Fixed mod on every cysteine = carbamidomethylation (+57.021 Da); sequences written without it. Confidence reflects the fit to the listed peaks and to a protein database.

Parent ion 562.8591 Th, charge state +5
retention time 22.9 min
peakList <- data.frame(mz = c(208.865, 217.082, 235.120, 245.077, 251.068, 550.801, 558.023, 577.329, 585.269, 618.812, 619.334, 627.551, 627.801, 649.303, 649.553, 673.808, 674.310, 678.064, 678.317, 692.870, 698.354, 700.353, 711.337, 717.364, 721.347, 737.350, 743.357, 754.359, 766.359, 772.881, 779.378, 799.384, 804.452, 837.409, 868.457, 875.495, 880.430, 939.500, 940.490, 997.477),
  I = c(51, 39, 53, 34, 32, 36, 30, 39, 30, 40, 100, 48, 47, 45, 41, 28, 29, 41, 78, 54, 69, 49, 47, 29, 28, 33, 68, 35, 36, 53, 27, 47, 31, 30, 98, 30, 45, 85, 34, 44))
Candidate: TDNDHPHSFSQCFHLRPQTAQMR
How sure: strong
Modified residues: only the fixed ones; Elemental formula: C118H176N40O37S2; Monoisotopic mass: 2809.2561 Da; Precursor error: +1.1 ppm; Intensity explained: 24%; Observed mass: 2809.259 Da
Identified fragments:
mz,ion
217.082,b2
550.801,y9^2
619.334,y10^2
692.870,y11^2
743.357,y18^3
772.881,y12^2
880.430,y14^2
997.477,y16^2

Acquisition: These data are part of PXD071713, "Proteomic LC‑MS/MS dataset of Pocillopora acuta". Sample: Pocillopora acuta. Sample conditions: material: whole larvae (pool of 10); time: planula larva. Digestion protease: trypsin. MS2 spectra: HCD, acquired on Q Exactive HF.